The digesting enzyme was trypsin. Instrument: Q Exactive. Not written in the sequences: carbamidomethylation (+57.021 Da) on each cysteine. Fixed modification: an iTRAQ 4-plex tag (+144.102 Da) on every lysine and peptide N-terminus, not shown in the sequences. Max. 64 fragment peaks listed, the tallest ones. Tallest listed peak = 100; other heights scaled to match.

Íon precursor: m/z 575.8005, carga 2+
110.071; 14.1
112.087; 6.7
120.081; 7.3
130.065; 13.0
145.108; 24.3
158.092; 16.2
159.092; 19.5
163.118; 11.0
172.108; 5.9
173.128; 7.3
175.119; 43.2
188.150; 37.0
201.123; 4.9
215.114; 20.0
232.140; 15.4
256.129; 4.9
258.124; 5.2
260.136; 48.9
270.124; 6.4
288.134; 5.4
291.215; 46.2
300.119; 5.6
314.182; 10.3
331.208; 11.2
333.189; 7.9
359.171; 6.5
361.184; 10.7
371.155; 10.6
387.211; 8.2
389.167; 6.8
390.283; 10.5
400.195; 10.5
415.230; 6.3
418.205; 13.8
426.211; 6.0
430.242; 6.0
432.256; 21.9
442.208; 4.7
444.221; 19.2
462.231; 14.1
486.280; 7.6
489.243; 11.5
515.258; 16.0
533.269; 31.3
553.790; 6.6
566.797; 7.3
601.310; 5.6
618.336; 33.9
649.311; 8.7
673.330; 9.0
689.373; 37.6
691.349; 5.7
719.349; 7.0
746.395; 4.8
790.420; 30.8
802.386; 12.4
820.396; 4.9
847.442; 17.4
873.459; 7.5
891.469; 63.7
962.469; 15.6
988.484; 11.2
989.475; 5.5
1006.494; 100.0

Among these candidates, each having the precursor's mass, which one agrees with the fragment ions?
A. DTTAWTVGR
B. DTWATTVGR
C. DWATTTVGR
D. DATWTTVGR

DTTAWTVGR, labeled A.

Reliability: 99%
Fragment assignments:
Imm-R-NH3	112.087
whole tag	145.108
y1-NH3	158.092
Imm-W	159.092
int(TV-CO)	173.128
y1	175.119
int(TV)	201.123
y2-NH3	215.114
y2	232.140
int(AW)	258.124
b1	260.136
int(WT-H2O)	270.124
int(WT)	288.134
y3-NH3	314.182
y3	331.208
a2	333.189
int(TAW)	359.171
b2	361.184
y4-NH3	415.230
y4	432.256
b3-H2O	444.221
b3	462.231
b4-H2O	515.258
b4	533.269
parent-H2O++	566.797
y5-NH3	601.310
y5	618.336
y6	689.373
a5	691.349
b5	719.349
y7	790.420
b6-H2O	802.386
b6	820.396
y8-H2O	873.459
y8	891.469